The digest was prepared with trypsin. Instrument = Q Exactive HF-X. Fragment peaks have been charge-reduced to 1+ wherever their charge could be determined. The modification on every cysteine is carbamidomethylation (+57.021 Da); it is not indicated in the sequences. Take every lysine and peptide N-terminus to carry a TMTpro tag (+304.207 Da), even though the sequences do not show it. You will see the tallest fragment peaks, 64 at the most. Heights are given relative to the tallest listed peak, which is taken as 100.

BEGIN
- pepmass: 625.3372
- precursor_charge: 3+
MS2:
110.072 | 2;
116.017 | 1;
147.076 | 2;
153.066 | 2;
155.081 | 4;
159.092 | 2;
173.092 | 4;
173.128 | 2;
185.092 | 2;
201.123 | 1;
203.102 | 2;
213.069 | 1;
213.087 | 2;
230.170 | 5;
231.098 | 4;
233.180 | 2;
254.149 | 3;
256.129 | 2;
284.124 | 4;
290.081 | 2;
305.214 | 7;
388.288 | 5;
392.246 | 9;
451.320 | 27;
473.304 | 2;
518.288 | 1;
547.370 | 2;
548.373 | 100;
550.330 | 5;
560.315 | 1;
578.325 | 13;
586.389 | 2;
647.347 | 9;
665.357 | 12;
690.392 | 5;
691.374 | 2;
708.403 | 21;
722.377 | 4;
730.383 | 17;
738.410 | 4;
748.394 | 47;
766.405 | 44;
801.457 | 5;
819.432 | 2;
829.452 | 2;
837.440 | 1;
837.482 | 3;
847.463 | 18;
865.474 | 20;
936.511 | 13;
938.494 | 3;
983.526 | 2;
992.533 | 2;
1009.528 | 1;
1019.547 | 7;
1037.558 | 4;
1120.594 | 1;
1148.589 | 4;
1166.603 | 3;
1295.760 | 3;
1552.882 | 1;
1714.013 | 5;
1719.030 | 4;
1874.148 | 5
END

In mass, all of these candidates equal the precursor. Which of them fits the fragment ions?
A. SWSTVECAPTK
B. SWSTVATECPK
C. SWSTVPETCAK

Answer B: SWSTVATECPK. How many b and y ions does each candidate match? 7 for A, 14 for B and 7 for C.

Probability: 0.99
Annotated peaks: 155.08 = internal-AT-H2O; 159.09 = imm W; 173.09 = internal-AT; 173.13 = internal-TV-CO; 201.12 = internal-TV; 203.10 = internal-TE-CO; 213.09 = internal-TE-H2O; 231.10 = internal-TE; 290.08 = internal-EC; 305.21 = tag ion; 392.25 = b(1); 451.32 = y(1); 548.37 = y(2); 550.33 = a(2); 560.32 = b(2)-H2O; 578.33 = b(2); 647.35 = b(3)-H2O; 665.36 = b(3); 690.39 = y(3)-H2O; 691.37 = y(3)-NH3; 708.40 = y(3); 738.41 = a(4); 748.39 = b(4)-H2O; 766.41 = b(4); 819.43 = y(4)-H2O; 837.44 = y(4); 837.48 = a(5); 847.46 = b(5)-H2O; 865.47 = b(5); 936.51 = b(6); 938.49 = y(5); 1009.53 = y(6); 1019.55 = b(7)-H2O; 1037.56 = b(7); 1148.59 = b(8)-H2O; 1166.60 = b(8)